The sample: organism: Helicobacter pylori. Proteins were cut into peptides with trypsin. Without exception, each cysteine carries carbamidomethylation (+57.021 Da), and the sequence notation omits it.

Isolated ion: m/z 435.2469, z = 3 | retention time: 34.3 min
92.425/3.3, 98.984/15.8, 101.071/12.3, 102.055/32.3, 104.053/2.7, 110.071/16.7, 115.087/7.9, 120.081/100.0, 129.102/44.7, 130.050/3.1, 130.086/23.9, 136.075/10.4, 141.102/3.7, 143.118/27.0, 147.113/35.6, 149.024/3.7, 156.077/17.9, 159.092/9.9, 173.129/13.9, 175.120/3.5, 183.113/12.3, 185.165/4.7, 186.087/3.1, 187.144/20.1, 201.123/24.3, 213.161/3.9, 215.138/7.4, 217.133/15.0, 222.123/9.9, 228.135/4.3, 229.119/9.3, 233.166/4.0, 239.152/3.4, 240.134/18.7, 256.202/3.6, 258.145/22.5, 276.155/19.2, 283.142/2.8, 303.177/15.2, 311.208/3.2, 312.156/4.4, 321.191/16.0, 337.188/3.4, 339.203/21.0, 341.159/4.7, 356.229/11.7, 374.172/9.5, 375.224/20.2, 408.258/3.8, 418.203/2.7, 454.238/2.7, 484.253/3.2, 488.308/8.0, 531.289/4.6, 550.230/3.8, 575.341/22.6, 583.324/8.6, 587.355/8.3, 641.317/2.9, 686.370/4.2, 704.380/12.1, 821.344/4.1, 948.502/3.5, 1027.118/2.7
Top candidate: QKVPFESLVEK
Match confidence: very strong, 99%
Mods: none
Error: +0.4 ppm
Backbone bonds with an ion: 7 of 10
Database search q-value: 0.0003
Protein: Cysteine--tRNA ligase (cysS, A0AAW9KFD2)
Residues: 10-20
Stretches of unproven order: Q1-V3, P4-F5
Identified fragments: {"101.07": "a1", "102.06": "immonium E", "120.08": "b2-H2O 2+", "129.10": "y1-H2O", "130.09": "y1-NH3", "147.11": "y1", "173.13": "int. SL-CO", "183.11": "int. SL-H2O", "185.17": "int. LV-CO", "201.12": "int. SL", "213.16": "int. LV", "229.12": "int. VE", "239.15": "b2-H2O", "240.13": "b2-NH3", "258.15": "y2-H2O", "276.16": "y2", "339.20": "b3-NH3", "356.23": "b3", "374.17": "int. PFE", "375.22": "y3", "488.31": "y4", "575.34": "y5", "583.32": "b5-NH3", "686.37": "y6-H2O", "704.38": "y6", "948.50": "y8"}